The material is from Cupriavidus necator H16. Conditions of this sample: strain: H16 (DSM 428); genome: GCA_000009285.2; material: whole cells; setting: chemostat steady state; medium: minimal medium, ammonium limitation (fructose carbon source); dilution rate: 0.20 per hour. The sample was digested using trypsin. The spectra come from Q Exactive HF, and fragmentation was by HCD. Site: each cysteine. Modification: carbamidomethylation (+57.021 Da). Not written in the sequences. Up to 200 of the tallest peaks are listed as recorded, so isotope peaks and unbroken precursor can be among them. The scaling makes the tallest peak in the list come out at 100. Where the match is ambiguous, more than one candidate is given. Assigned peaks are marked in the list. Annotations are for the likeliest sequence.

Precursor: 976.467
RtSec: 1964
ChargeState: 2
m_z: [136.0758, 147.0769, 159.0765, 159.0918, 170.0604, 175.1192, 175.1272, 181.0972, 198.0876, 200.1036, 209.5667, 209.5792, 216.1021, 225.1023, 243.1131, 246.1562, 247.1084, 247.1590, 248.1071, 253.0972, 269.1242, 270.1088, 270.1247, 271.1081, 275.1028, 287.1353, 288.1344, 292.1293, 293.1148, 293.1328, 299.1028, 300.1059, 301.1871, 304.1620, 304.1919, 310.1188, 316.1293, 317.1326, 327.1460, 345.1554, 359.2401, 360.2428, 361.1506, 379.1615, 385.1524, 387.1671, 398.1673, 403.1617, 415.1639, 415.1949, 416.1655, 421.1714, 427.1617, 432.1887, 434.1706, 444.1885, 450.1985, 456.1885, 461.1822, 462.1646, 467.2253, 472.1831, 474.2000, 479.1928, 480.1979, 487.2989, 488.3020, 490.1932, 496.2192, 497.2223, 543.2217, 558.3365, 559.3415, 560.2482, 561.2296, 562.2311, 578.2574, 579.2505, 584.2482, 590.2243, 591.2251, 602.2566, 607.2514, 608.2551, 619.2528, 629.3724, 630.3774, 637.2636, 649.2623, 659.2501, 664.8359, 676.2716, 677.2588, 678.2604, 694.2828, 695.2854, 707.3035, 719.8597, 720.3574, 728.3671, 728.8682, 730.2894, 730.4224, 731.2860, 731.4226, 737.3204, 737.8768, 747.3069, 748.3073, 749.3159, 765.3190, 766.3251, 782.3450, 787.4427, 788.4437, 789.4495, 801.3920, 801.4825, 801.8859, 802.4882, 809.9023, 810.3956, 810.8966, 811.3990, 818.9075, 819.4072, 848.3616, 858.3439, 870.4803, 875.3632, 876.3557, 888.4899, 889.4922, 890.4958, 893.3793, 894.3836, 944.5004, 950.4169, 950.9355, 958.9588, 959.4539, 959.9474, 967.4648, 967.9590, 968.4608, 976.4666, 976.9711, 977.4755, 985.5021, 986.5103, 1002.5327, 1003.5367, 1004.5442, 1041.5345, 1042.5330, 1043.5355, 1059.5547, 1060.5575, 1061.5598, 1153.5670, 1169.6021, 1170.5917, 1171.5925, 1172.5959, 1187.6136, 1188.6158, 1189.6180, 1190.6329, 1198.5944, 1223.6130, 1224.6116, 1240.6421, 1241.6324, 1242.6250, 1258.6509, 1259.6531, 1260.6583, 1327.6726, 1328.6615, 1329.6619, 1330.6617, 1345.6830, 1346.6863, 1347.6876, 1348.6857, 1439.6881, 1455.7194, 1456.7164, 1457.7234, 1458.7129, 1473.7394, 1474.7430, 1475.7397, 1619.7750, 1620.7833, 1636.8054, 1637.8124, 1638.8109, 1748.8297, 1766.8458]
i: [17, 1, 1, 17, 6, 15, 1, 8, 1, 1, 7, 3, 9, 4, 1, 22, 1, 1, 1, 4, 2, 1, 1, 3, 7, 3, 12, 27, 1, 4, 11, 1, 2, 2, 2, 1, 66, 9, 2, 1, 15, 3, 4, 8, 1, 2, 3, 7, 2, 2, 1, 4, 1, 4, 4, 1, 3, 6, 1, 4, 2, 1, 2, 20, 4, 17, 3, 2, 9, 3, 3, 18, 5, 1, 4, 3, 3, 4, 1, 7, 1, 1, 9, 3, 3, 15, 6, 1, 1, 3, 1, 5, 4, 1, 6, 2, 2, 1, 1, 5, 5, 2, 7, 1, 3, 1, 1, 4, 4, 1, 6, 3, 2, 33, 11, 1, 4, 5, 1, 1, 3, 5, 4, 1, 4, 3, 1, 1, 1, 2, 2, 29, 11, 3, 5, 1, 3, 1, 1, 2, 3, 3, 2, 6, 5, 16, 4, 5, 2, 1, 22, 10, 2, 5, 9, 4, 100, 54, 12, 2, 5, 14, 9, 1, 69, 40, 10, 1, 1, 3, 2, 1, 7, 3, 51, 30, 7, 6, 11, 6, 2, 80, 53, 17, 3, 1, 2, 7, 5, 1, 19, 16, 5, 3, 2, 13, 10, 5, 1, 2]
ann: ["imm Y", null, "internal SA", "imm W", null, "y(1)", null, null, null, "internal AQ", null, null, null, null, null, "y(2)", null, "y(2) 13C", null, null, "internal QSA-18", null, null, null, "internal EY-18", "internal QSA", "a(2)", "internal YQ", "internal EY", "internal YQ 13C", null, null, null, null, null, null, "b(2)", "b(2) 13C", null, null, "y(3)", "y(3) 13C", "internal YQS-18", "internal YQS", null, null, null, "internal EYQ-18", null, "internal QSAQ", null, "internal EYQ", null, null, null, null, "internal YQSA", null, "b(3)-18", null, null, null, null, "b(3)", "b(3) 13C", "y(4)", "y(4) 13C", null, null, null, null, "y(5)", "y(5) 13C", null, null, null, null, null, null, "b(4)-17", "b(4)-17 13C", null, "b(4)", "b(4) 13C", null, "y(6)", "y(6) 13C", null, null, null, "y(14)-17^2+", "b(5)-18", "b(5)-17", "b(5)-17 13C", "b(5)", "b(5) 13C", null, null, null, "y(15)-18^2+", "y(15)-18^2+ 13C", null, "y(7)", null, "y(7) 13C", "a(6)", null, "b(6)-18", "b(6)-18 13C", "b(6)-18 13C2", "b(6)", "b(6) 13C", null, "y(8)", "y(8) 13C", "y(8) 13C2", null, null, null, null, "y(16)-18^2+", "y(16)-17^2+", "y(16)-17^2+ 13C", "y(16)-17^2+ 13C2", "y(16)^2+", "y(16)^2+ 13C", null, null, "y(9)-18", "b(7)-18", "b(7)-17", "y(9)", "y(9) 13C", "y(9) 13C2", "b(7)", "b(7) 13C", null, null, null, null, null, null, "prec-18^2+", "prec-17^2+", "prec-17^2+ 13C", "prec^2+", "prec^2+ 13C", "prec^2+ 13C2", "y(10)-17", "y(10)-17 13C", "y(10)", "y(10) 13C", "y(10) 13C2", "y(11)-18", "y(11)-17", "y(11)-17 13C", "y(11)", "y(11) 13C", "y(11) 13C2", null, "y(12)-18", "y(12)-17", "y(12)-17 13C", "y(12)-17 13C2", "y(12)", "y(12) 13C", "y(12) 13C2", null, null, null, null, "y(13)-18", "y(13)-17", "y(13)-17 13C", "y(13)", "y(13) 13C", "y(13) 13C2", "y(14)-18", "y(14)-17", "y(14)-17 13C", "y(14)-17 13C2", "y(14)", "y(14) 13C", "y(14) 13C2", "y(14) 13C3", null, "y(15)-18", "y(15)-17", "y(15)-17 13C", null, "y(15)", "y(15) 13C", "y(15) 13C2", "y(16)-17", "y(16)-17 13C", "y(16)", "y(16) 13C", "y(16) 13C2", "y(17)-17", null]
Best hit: WEYQSAQGNTGTAAQIAR, 99%
Mods: none
Calculated monoisotopic mass: 1950.9184 Da
Matched intensity: 87%
Cleavages seen: 16 of 17
Source protein: ABC transporter substrate-binding protein (H16_A1399, Q0KBT6)
Residues: 68-85
Organism: Cupriavidus necator
Neutral mass: 1950.919 Da